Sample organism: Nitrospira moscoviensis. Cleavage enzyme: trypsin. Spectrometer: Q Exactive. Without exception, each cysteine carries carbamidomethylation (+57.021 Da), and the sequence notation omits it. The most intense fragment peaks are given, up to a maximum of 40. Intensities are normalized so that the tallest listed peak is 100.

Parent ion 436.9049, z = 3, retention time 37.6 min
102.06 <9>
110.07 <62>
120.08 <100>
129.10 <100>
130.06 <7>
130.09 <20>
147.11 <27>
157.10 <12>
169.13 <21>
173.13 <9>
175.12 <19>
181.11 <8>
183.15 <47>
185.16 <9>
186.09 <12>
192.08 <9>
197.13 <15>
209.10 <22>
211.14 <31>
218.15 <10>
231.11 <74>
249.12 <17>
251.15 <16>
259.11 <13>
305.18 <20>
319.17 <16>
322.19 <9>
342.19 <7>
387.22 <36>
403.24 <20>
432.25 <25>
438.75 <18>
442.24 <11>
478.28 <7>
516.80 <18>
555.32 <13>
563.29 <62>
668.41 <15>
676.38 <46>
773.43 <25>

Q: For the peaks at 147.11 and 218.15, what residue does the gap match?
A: The peaks are 71.04 apart, matching alanine (A) with residue mass 71.04.

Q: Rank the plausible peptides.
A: EFGVAHLIHSAK - 99%

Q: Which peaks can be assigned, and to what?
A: 102.06 a1, 110.07 imm. H, 120.08 imm. F, 129.10 y1-H2O, 130.09 y1-NH3, 147.11 y1, 218.15 y2, 249.12 a2, 259.11 b2-H2O, 305.18 y3, 322.19 int(AHL), 403.24 y7²⁺, 438.75 y8²⁺, 442.24 y4, 516.80 y10²⁺, 555.32 y5, 668.41 y6
Probable co-eluting peptide: VPLMIGSR/2 at m/z 436.75, with 175.12 y1, 197.13 b2, 319.17 y3, 432.25 y4, 563.29 y5, 676.38 y6, 773.43 y7